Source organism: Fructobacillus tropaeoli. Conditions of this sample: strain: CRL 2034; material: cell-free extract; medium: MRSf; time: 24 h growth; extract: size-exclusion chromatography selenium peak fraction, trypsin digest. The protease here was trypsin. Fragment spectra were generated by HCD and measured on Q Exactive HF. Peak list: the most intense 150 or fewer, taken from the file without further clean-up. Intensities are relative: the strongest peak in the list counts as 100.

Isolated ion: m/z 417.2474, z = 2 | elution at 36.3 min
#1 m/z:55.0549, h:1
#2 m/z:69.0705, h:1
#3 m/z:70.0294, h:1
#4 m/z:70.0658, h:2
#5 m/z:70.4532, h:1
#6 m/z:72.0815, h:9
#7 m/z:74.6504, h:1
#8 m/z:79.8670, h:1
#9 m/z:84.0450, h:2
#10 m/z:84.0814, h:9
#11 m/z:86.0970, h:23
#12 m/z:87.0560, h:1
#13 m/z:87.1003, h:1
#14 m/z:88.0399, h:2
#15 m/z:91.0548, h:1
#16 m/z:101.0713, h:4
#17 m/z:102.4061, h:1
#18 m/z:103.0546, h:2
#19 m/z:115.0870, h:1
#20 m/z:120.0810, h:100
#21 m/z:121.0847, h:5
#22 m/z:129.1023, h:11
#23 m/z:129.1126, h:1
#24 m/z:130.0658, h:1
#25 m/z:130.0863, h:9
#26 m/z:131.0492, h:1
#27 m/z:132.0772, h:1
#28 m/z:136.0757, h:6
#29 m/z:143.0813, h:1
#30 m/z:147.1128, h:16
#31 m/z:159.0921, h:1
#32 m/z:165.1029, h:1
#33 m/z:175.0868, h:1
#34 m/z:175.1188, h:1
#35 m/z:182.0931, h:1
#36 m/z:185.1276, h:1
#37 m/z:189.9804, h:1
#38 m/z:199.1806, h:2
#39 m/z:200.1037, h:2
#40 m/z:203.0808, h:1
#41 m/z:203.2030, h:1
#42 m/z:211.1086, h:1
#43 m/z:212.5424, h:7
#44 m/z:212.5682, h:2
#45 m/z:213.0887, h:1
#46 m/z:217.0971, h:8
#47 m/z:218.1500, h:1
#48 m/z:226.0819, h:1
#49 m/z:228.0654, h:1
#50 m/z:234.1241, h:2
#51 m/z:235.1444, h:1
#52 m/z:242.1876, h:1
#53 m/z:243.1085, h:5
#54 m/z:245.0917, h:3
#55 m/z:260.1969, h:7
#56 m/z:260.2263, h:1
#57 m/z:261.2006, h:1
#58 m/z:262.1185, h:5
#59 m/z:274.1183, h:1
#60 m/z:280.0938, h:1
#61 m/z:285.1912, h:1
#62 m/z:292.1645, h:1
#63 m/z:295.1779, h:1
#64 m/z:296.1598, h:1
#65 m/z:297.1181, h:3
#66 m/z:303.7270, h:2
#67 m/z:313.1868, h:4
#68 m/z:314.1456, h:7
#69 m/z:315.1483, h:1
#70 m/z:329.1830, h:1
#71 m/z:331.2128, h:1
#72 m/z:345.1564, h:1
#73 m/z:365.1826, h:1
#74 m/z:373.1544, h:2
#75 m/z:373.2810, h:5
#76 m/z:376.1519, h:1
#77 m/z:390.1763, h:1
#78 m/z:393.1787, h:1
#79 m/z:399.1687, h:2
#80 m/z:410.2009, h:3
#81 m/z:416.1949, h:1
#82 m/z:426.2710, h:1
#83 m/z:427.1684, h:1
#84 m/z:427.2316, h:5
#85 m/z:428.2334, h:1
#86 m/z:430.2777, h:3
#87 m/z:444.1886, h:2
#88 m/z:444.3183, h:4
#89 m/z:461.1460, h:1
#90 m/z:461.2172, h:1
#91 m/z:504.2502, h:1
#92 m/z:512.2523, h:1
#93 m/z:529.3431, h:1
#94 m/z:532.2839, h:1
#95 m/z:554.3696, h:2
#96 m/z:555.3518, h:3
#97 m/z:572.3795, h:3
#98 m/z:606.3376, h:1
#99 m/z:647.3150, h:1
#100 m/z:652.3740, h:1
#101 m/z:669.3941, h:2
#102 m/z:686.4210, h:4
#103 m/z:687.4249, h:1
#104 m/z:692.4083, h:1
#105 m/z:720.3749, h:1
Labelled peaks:
| m/z | ion |
|---|---|
| 147.1128 | y1 |
| 260.1969 | y2 |
| 373.2810 | y3 |
| 444.3183 | y4 |
| 572.3795 | y5 |
| 686.4210 | y6 |
| 262.1185 | b2 |
| 390.1763 | b3 |
| 461.2172 | b4 |
| 129.1023 | y1-H2O |
| 130.0863 | y1-NH3 |
| 242.1876 | y2-H2O |
| 555.3518 | y5-NH3 |
| 669.3941 | y6-NH3 |
| 245.0917 | b2-NH3 |
| 373.1544 | b3-NH3 |
| 444.1886 | b4-NH3 |
| 234.1241 | a2 |
| 185.1276 | int AL |
| 200.1037 | int QA |
| 243.1085 | int NQ |
| 313.1868 | int QAL |
| 314.1456 | int NQA |
| 426.2710 | int QALI |
| 427.2316 | int NQAL |
| 84.0450 | Imm-Q-NH3 |
| 84.0814 | Imm-K-NH3 |
| 86.0970 | Imm-L/I |
| 87.0560 | Imm-N |
| 101.0713 | Imm-Q |
| 120.0810 | Imm-F |
| 87.1003 | Imm-L/I isotope |
| 121.0847 | Imm-F isotope |
| 261.2006 | y2 isotope |
| 315.1483 | int NQA isotope |
| 428.2334 | int NQAL isotope |
| 687.4249 | y6 isotope |
ID: FNQALIK
Match confidence: 0.99
Molecular formula: C39H64N10O10
Monoisotopic mass: 832.4807 Da
Share of listed intensity explained: 72%
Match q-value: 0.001
Protein: Extracellular matrix binding protein (FTRO_0010710, A0A3F3H5N4)
Neutral mass: 832.480 Da
Order taken from the database: none